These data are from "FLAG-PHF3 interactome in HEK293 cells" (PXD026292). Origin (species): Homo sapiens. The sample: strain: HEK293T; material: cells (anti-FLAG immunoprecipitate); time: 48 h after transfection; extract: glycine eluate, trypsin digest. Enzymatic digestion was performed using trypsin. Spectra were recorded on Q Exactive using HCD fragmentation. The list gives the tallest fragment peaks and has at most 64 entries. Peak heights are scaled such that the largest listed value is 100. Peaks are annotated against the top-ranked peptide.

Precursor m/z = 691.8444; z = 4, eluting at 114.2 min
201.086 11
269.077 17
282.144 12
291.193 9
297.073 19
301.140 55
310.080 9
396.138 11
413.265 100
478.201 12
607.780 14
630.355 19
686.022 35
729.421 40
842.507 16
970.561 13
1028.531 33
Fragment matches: 630.355 y6, 729.421 y7 +V, 842.507 y8 +I, 970.561 y9 +Q, 1028.531 y19^2, 686.022 y19^3, 201.086 b2 +EA, 282.144 b3-H2O, 269.077 internal C(mmts)F-CO, 297.073 internal C(mmts)F, 396.138 internal VC(mmts)F, 478.201 internal PGEGH
Possible peptides:
* EAVC(mmts)FIPGEGHTLQEHQIVLVEGGR (0.90)
Mods: methylthio (MMTS) blocking on C4
Cleavages seen: 6 of 24
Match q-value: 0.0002
Taxon: Homo sapiens
Precursor neutral mass: 2763.348 Da